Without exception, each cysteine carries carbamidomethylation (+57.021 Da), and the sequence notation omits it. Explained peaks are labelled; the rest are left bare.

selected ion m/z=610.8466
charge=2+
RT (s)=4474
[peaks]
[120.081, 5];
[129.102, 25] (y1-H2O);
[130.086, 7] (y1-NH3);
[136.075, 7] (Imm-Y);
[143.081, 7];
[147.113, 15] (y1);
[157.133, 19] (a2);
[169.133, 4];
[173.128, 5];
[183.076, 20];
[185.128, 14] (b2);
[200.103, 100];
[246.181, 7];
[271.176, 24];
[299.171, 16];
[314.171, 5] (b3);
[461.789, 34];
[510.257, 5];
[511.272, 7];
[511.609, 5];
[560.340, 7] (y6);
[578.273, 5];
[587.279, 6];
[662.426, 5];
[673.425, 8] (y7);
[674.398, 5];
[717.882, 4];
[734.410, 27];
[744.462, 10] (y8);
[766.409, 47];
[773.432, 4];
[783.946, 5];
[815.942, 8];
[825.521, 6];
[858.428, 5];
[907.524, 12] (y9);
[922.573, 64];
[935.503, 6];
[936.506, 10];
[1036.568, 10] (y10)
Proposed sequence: ALEYALAASALK (0.99)
Monoisotopic mass: 1219.6812 Da
Precursor error: -2.1 ppm
Share of listed intensity explained: 24%
Cleavages seen: 6 of 11
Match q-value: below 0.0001
Stretches of unproven order: A1-L2, A7-L11
Likely also present: AAGVPPLQLINK, charge 2, m/z 610.87; its peaks: b2 143.081, b3 200.103, b4 299.171, y7 825.521, y8 922.573

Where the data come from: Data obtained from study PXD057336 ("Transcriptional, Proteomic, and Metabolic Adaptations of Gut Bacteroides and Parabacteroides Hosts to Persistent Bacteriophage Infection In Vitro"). Proteolysis was carried out with trypsin. For these measurements the instrument was Orbitrap Exploris 480 and fragmentation was done by HCD.